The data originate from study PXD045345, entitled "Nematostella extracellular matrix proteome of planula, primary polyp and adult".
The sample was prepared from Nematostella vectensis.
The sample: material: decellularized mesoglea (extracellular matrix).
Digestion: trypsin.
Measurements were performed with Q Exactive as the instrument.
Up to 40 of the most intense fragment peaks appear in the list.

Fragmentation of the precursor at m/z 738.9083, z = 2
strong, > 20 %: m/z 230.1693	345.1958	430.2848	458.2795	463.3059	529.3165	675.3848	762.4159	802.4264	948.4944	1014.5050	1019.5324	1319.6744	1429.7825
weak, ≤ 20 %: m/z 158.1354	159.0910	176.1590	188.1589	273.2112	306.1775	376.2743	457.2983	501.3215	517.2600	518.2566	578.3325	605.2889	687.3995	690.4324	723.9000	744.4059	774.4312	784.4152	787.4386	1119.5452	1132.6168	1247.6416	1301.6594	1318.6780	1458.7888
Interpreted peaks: y1 (376.2743) | y2 (463.3059) | y3 (578.3325) | y4 (675.3848) | y5 (762.4159) | y6 (948.4944) | y7 (1019.5324) | y8 (1132.6168) | b1 (345.1958) | b2 (458.2795) | b3 (529.3165) | b5 (802.4264) | b7 (1014.5050) | y5-H2O (744.4059) | b5-H2O (784.4152) | a2 (430.2848) | a3 (501.3215) | a5 (774.4312) | W immonium (159.0910) | cleaved tag (230.1693)
Candidate: [+229.1629]-DIAWSPDSK[+229.1629], confident
Elemental formula: C61[13C]8H107N13[15N]2O20
Monoisotopic mass: 1475.8026 Da
Precursor mass error: -0.4 ppm
Intensity explained: 77%
Bond coverage: 8 of 8
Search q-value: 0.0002
Measured neutral mass: 1475.802 Da